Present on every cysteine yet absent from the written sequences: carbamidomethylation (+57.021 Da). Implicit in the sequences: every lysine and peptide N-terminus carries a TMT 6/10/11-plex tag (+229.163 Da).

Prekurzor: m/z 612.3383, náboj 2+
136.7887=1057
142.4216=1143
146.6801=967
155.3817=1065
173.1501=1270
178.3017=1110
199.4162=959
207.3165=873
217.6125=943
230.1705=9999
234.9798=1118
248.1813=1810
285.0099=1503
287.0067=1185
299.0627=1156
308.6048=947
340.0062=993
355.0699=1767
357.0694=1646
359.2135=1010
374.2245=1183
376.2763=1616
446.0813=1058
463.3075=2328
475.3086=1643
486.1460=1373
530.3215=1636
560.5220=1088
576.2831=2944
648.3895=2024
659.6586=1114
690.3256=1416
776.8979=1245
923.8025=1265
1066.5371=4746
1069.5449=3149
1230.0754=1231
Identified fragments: y1 +K 376.2763, y2 +S 463.3075, y4 +NA 648.3895, b2 +GS 374.2245, b4 +SD 576.2831, b5 +N 690.3256, cleaved tag 230.1705
Sequence: GSSDNASK (confident)
Modified residues: only the fixed ones
Elemental formula: C44[13C]8H88N12[15N]2O19
Explained intensity: 34%
From protein: Abscission/NoCut checkpoint regulator (Zfyve19, Q9DAZ9)
Species: Mus musculus
Residues the ladder does not order: G1-S2, S3-D4

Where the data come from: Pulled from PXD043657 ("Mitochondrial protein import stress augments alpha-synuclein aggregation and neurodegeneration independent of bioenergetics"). Material from Mus musculus was analysed. Recorded for this sample: material: spinal cord, Triton X-100 insoluble fraction; extract: 0.5% Triton X-100 insoluble fraction. Peptides were generated by digestion with trypsin. The mass spectrometer used for acquisition was Orbitrap Fusion Lumos.